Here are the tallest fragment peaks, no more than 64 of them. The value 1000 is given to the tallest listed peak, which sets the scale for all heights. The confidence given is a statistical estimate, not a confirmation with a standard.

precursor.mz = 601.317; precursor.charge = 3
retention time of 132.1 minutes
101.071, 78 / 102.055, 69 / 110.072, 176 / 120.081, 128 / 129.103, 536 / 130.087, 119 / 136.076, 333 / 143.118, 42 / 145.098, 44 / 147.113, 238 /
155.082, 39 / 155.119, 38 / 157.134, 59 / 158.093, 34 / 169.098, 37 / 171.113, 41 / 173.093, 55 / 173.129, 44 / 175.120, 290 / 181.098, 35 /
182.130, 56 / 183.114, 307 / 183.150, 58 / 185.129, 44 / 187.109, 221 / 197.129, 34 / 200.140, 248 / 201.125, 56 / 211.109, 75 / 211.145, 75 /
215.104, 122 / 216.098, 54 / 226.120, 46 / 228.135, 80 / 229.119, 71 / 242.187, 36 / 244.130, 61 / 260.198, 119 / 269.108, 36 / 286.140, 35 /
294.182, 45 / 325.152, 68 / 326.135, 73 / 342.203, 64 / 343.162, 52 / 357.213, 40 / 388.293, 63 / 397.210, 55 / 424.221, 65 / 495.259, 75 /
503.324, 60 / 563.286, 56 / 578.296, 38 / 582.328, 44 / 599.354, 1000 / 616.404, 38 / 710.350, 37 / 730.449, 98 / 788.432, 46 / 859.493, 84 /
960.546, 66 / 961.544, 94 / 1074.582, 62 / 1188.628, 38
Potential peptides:
1. QVDVATNNTENLDKLK (prob. 99%)
Formula: C75H128N22O29
Explained intensity: 38%
Cleavages seen: 12 of 15
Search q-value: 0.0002
Neutral mass: 1800.929 Da
Residues the ladder does not order: Q1-V2, V4-T6
Fragment matches: 101.071 (a1), 102.055 (imm. E), 129.103 (y1-H2O), 130.087 (y1-NH3), 147.113 (y1), 200.140 (a2), 211.109 (b2-NH3), 228.135 (b2), 242.187 (y2-H2O), 260.198 (y2), 286.140 (internal DVA), 325.152 (b3-H2O), 326.135 (b3-NH3), 343.162 (b3), 357.213 (y6-NH3++), 388.293 (y3), 424.221 (b4-H2O), 495.259 (b5-H2O), 503.324 (y4), 616.404 (y5), 710.350 (b7-H2O), 730.449 (y6), 859.493 (y7), 960.546 (y8), 1074.582 (y9), 1188.628 (y10)

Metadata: Sample details: organism: human gut metagenome; material: feces; clinical group: healthy. Proteolysis was carried out with trypsin. The measurements used orbitrap as the mass spectrometer and HCD for fragmentation.